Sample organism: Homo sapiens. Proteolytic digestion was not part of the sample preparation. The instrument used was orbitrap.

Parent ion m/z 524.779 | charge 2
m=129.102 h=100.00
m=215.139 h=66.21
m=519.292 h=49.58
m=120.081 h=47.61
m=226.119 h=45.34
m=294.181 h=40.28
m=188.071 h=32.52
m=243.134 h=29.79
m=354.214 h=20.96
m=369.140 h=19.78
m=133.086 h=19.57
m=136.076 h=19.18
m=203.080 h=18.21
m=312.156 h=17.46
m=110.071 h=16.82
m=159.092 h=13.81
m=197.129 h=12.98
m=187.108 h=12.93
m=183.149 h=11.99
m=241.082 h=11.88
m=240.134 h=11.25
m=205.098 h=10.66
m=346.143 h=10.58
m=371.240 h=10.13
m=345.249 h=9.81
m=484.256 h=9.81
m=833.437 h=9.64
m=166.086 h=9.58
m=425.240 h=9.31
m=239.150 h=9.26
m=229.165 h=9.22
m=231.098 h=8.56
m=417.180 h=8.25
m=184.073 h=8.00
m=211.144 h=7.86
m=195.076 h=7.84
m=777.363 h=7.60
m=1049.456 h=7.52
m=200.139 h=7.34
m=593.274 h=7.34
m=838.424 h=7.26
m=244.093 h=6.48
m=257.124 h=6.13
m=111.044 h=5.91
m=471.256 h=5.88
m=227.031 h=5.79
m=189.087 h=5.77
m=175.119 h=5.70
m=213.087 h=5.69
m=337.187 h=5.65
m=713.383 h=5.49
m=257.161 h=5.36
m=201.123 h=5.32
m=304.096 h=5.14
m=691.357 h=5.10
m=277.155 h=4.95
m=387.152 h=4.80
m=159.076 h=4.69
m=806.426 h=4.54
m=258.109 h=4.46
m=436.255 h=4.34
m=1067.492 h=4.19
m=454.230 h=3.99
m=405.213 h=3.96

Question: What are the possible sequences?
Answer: LECAIPQKF (prob. 99%)

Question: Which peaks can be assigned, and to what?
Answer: 215.139 is a2 | 519.292 is y4 | 120.081 is immonium F | 294.181 is y2 | 243.134 is b2 | 354.214 is int(PQK) | 346.143 is b3 | 166.086 is y1 | 417.180 is b4 | 304.096 is int(ECA) | 277.155 is y2-NH3 | 806.426 is y7 | 405.213 is y3-NH3

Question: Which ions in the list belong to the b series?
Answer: b2, b3 and b4.

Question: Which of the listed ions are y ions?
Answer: y1, y2, y4 and y7.

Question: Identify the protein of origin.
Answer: Vigilin (HDLBP, Q00341), residues 876 to 884.

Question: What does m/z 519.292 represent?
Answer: The peak at m/z 519.292 comes from y4, that is, the last 4 residues (PQKF), charge 1+.